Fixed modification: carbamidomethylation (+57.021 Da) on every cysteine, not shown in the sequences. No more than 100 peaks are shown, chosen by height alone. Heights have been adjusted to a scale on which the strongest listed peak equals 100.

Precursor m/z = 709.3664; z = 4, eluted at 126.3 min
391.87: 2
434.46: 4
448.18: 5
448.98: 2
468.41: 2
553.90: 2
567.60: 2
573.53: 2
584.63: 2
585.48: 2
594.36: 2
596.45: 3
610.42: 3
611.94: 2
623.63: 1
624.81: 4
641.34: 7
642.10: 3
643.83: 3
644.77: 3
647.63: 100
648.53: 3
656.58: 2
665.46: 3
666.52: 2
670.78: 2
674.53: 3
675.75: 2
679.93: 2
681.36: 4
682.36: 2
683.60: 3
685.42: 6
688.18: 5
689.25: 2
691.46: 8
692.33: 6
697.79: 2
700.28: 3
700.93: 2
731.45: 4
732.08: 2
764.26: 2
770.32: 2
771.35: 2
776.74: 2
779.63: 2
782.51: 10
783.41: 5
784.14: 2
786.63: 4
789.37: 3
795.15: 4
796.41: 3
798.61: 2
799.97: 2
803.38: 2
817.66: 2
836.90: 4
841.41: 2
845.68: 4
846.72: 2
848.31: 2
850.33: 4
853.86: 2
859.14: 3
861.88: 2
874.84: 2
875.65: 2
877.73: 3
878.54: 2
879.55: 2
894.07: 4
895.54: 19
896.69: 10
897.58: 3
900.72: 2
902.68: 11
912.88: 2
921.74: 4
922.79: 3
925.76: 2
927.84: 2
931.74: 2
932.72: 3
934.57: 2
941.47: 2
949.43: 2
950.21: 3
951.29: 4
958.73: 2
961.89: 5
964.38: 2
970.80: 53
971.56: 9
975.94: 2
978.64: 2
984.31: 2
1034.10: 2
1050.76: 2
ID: MEHTIAVIPGSFDPITYGHLDIIER[Label:13C(6)15N(4)], secure
PTMs: a heavy SILAC label on R25 | Theoretical neutral mass: 2833.4348 Da | Explained intensity: 43% | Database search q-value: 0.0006 | Protein match: Phosphopantetheine adenylyltransferase (coaD, A6QFX8) | Protein's organism: Staphylococcus aureus | Order not shown by the fragments: M1-V7, P9-R25
Fragment ions:
647.63,y17^3+
970.80,y17^2+
895.54,b8
782.51,b7
896.69,b8 13C
783.41,b7 13C

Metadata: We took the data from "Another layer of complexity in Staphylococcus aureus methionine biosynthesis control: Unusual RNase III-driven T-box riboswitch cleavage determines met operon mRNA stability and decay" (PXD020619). Species sampled: Staphylococcus aureus subsp. aureus str. Newman. The peptides result from digestion with trypsin. For these spectra the fragmentation method was CID. Expect fragment mass errors of up to 0.5 m/z.